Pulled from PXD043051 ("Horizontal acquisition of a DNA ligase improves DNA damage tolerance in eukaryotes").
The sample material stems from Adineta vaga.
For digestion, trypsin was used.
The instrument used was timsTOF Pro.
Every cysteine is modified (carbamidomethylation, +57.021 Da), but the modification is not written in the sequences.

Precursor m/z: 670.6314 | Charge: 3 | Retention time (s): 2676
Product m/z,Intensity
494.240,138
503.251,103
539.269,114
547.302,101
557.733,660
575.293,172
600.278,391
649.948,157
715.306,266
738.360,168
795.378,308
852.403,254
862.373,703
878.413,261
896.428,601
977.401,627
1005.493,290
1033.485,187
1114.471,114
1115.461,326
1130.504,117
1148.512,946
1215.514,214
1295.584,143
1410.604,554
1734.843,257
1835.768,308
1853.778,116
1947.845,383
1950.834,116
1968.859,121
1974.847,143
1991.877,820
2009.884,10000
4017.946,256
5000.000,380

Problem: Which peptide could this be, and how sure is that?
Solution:
1) RPYSAYGTHDFDYFDR (0.99)

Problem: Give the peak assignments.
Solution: 547.302 = a5; 557.733 = y8^2+; 575.293 = b5; 600.278 = y4; 715.306 = y5; 738.360 = b6; 795.378 = b7; 862.373 = y6; 878.413 = b8-H2O; 896.428 = b8; 977.401 = y7; 1005.493 = a9; 1033.485 = b9; 1130.504 = b10-H2O; 1148.512 = b10; 1215.514 = y9; 1295.584 = b11; 1410.604 = b12; 1835.768 = b15; 1853.778 = y15; 2009.884 = precursor

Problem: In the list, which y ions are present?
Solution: y4, y5, y6, y7, y8, y9 and y15.